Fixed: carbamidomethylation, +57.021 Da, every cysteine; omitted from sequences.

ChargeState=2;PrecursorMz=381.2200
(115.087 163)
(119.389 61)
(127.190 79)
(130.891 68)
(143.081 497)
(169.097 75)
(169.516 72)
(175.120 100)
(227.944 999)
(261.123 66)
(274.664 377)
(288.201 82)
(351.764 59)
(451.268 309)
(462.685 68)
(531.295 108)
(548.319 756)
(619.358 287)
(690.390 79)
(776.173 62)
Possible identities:
* AAAPYLR: secure
Modifications: none; Theoretical neutral mass: 760.4232 Da; Bonds covered: 6 of 6; Precursor neutral mass: 760.425 Da; Termini: one end was not made by the enzyme; Order taken from the database: none
Matched peaks:
ion	m/z
a2+	115.087
b2+	143.081
int(AP)	169.097
y1+	175.120
int(PY)	261.123
y4++	274.664
y2+	288.201
y3+	451.268
y4-NH3+	531.295
y4+	548.319
y5+	619.358
y6+	690.390

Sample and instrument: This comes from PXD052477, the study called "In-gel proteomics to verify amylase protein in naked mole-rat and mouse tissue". Species listed for the study: Mus musculus and Heterocephalus glaber. Tissue homogenized in RIPA, SDS-PAGE, gel bands (22-65 kDa) excised, reduced, alkylated, trypsin digested, StageTip cleanup; nanoLC C18 on Orbitrap Exploris 480 with FAIMS (-40/-60 V), DDA top 12. Conditions of this sample: extract: in-gel tryptic digest. Cleaved with trypsin. Data were collected with HCD fragmentation on Orbitrap Exploris 480.